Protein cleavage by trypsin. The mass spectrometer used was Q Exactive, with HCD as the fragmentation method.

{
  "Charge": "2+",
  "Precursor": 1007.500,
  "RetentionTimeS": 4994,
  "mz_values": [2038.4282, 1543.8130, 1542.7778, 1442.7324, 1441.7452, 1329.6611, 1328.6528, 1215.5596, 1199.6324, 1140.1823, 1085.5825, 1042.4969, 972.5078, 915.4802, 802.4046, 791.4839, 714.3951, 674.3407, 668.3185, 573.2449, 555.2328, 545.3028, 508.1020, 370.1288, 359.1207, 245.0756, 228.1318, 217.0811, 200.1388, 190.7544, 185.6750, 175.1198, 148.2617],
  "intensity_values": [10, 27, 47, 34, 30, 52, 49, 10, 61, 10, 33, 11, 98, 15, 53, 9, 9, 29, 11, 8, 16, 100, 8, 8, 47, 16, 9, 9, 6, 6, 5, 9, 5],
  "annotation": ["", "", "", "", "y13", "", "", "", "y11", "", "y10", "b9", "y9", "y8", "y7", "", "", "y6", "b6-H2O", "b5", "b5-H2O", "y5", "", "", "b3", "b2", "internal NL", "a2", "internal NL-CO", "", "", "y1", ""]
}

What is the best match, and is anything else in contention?
DENLTLENLGIQEPSSVR [high, 90%]

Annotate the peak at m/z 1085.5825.
The signal at m/z 1085.5825 corresponds to y10, namely the last 10 residues (LGIQEPSSVR), charge 1+.

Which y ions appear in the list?
y1, y5, y6, y7, y8, y9, y10, y11 and y13.

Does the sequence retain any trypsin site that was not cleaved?
Missed cleavages: none.